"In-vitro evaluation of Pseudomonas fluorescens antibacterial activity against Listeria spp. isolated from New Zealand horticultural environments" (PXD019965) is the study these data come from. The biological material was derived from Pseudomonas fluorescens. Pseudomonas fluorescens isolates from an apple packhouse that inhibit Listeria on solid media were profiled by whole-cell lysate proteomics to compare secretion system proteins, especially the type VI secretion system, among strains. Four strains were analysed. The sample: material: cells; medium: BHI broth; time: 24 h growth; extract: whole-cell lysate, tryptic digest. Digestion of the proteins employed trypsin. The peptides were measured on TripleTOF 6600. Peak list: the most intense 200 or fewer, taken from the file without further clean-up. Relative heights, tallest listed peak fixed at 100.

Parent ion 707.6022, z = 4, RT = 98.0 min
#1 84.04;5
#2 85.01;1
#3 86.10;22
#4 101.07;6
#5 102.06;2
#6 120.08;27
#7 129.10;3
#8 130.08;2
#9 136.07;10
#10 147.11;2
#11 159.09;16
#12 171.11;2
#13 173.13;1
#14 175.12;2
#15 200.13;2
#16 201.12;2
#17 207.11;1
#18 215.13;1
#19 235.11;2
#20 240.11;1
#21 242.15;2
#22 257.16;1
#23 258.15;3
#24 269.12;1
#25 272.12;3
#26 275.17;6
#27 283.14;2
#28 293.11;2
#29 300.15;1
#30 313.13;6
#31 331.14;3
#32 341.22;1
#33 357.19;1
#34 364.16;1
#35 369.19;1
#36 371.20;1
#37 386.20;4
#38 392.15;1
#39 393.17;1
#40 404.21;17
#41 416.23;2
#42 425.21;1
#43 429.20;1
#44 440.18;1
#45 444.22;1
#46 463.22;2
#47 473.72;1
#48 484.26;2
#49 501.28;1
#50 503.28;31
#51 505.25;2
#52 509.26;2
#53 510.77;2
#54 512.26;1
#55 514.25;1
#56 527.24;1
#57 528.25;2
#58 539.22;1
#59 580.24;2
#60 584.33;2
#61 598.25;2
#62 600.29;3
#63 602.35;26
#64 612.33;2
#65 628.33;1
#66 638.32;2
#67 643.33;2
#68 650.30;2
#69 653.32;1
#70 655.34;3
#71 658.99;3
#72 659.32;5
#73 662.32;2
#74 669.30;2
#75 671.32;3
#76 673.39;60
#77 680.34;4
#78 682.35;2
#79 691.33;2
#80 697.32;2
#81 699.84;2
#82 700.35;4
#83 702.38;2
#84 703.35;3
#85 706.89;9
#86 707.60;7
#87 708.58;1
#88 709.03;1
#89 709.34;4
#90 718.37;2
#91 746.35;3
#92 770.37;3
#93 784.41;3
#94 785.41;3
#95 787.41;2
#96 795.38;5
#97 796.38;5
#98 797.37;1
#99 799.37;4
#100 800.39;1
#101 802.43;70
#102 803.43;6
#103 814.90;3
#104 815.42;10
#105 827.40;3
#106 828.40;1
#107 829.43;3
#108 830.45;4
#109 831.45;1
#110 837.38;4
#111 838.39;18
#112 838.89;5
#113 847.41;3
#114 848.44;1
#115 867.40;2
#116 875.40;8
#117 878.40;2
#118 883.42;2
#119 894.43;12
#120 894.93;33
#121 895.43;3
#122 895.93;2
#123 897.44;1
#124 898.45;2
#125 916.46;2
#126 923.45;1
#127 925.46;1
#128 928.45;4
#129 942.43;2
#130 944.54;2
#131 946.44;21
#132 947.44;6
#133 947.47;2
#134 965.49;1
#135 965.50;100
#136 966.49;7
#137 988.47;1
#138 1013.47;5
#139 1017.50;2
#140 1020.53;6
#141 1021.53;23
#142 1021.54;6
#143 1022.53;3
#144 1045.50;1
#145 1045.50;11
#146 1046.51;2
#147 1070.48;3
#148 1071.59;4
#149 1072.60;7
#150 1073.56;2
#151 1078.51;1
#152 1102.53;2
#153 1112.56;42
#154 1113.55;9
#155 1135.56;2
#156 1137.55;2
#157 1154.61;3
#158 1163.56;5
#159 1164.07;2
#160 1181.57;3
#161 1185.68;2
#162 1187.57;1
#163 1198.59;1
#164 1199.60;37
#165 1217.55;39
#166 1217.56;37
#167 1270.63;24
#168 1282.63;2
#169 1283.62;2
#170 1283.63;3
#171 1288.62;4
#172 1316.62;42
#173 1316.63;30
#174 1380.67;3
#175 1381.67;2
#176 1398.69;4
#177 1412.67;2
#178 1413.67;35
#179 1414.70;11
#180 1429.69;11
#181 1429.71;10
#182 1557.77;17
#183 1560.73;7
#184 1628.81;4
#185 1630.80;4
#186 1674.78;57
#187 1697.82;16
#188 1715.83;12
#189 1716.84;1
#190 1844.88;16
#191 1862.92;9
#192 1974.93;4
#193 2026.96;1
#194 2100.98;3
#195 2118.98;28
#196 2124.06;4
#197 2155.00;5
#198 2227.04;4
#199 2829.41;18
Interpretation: FGADARQEAVGDVIQASFYEAVVEQK [99%]
Elemental formula: C125H191N33O42
Matched intensity: 56%
Bonds covered: 19 of 25
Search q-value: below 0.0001
From protein: Trigger factor (tig, C3JYK1)
Location: 58-83
Neutral mass: 2826.380 Da
Residues the ladder does not order: F1-Q7
Annotation: 965.50 y8, 802.43 y7, 673.39 y6, 1316.62 b13, 1112.56 y9, 1217.55 b12, 1199.60 y10, 503.28 y4, 120.08 imm(F), 602.35 y5, 1270.63 y11, 86.10 imm(L/I), 946.44 b9, 1557.77 b15, 404.21 y3, 1844.88 b18-H2O, 1697.82 b17-H2O, 1715.83 b17, 1045.50 b10, 1429.71 b14, 136.07 imm(Y), 1862.92 b18, 875.40 b8, 707.60 prec 4+, 803.43 y7 isotope, 947.44 b9 isotope, 275.17 y2, 101.07 imm(Q), 1013.47 b19 2+, 84.04 imm(E-H2O), 2155.00 b20, 1288.62 a13, 1398.69 y12, 1628.81 b16, 386.20 y3-H2O, 272.12 int VGD, 785.41 y7-NH3, 600.29 b6-H2O, 258.15 y2-NH3, 129.10 y1-H2O, 784.41 y7-H2O, 1380.67 y12-H2O, 1181.57 y10-H2O, 703.35 prec-NH3 4+, 814.90 b16 2+, 746.35 b7, 770.37 b15-H2O 2+, 293.11 int YE, 102.06 imm(E), 147.11 y1, 235.11 int SF, 650.30 b13-NH3 2+, 691.33 y12-NH3 2+, 718.37 a7, 1102.53 b11, 883.42 y16-NH3 2+, 1046.51 b10 isotope, 242.15 int IQ, 699.84 y12 2+, 1412.67 b14-NH3, 584.33 y5-H2O, 1381.67 y12-H2O isotope, 947.47 y8-H2O, 300.15 int EAV, 473.72 b9 2+, 440.18 int FYE, 207.11 int SF-CO, 341.22 int VIQ, 429.20 b8-H2O 2+, 257.16 y2-H2O, 514.25 b10-H2O 2+, 1716.84 b17 isotope, 923.45 b18-NH3 2+
Likely co-fragmented peptide: GSWLDFEFDPKDC(+57.02)VFVR (3+), giving 175.12 y1, 331.14 b3, 795.38 y6, 1020.53 y8, 1135.56 y9